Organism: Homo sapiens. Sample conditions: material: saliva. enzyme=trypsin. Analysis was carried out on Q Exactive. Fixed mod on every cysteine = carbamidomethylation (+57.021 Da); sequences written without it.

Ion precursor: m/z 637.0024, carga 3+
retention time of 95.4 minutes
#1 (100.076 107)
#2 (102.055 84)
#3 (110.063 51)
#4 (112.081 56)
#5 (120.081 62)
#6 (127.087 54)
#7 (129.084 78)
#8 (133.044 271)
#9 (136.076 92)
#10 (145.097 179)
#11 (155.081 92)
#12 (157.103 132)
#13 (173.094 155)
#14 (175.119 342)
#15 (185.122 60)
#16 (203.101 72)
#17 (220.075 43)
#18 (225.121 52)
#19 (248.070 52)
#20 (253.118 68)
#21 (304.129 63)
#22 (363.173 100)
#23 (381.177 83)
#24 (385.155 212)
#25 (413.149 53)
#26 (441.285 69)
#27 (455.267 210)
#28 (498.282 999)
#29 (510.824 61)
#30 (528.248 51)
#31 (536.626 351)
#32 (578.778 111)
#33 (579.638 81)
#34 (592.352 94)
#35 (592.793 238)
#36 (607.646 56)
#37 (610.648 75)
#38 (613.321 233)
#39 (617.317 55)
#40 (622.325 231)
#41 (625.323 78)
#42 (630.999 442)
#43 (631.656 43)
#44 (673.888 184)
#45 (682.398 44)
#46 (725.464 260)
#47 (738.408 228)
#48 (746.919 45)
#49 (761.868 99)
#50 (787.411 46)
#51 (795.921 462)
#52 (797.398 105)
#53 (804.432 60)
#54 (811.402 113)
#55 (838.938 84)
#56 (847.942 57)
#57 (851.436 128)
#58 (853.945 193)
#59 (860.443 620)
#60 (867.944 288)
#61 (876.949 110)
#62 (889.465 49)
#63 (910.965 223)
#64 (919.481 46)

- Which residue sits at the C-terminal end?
  R (arginine).

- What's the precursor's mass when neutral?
  That works out to 1907.985 Da: (m/z − 1.00728) × 3.

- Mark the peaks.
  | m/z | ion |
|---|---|
| 102.055 | immonium E |
| 136.076 | immonium Y |
| 145.097 | a2 |
| 155.081 | b2-18 |
| 173.094 | b2 |
| 175.119 | y1 |
| 441.285 | y7^2 |
| 510.824 | y8-17^2 |
| 536.626 | y12^3 |
| 579.638 | y13^3 |
| 592.352 | y9-17^2 |
| 613.321 | y14^3 |
| 630.999 | precursor-18^3 |
| 673.888 | y10-17^2 |
| 682.398 | y10^2 |
| 725.464 | y6 |
| 738.408 | y11-17^2 |
| 746.919 | y11^2 |
| 761.868 | b12^2 |
| 795.921 | y12-17^2 |
| 804.432 | y12^2 |
| 811.402 | b13^2 |
| 860.443 | y13-17^2 |
| 867.944 | b14^2 |
| 910.965 | y14-17^2 |
| 919.481 | y14^2 |

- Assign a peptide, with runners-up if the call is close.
  ATEDEYYRRPLQVLR, probability 99%